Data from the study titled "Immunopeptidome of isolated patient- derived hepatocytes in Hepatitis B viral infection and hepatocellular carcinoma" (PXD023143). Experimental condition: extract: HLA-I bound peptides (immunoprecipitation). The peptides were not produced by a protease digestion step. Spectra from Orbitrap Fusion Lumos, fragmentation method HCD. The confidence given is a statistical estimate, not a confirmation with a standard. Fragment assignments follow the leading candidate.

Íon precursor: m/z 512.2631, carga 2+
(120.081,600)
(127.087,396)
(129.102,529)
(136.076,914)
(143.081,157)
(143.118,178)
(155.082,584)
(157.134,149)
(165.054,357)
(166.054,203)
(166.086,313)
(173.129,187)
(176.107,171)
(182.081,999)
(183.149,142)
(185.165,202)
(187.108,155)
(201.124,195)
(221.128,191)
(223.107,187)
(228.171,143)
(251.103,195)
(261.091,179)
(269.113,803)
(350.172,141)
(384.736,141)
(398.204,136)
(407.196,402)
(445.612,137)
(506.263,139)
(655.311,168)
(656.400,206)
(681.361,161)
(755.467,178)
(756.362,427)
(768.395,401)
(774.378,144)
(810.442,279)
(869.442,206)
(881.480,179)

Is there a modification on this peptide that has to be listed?
Negative.

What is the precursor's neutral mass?
Neutral mass = 2 × (m/z − 1.00728) = 1022.512 Da.

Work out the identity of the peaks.
mz,ion
127.087,a(2)
136.076,imm Y
155.082,b(2)
261.091,y(2)-H2O
350.172,internal SYV
407.196,y(3)
506.263,y(4)
756.362,y(6)
869.442,y(7)

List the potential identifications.
GPLSYVKEM
Confidence: 0.99
Other contenders: -

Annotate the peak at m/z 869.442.
m/z 869.442, ion y(7), the last 7 residues (LSYVKEM), charge 1+.

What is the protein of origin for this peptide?
Lathosterol oxidase (SC5D, O75845), residues 264 to 272.

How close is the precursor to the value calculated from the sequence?
That is an error of +1.0 ppm, since the calculated m/z is 512.2626.

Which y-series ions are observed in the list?
y3, y4, y6 and y7.